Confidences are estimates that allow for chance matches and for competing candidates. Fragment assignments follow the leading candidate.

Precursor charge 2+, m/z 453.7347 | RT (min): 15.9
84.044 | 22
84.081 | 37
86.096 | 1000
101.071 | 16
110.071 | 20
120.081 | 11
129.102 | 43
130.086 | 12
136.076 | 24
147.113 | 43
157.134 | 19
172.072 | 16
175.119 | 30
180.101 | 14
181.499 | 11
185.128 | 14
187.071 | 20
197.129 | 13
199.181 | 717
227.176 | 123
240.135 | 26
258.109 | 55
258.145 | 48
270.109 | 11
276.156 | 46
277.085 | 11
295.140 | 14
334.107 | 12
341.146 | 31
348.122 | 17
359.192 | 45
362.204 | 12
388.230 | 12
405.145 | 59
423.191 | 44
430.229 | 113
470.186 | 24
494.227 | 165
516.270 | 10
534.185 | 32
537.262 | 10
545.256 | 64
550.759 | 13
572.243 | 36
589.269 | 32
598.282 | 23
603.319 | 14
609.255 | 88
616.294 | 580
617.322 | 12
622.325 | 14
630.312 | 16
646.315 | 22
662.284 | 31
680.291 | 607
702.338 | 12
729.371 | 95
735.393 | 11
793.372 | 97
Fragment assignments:
ion	m/z
y(1)	147.113
y(2)	276.156
y(3)	423.191
y(4)	494.227
y(5)	609.255
y(6)	680.291
y(7)	793.372
b(2)	227.176
y(1)-H2O	129.102
y(1)-NH3	130.086
y(2)-H2O	258.145
y(3)-CH4SO	359.192
y(4)-CH4SO	430.229
y(5)-CH4SO	545.256
y(6)-CH4SO	616.294
y(6)-H2O	662.284
a(2)	199.181
IA-CO internal	157.134
IA internal	185.128
AD internal	187.071
ADA internal	258.109
M(+15.99)E internal	277.085
DAM(+15.99) internal	334.107
AM(+15.99)E internal	348.122
ADAM(+15.99) internal	405.145
E-H2O immonium	84.044
K-NH3 immonium	84.081
L/I immonium	86.096
Candidate sequences: {"LIADAM(+15.99)EK": "99%"}
Elemental formula: C38H67N9O14S; Calculated monoisotopic mass: 905.4528 Da; Precursor error: +2.2 ppm; Backbone bonds with an ion: 7 of 7; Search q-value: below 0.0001; Observed mass: 905.455 Da; Order not fixed by the main ion series: none

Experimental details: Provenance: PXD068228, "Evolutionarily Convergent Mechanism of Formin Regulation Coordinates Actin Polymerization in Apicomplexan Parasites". The biological source of the sample is Toxoplasma gondii ME49. The sample: strain: ME49; extract: in-gel tryptic digest. Proteolysis: trypsin. The experiment used Orbitrap Eclipse as its mass spectrometer.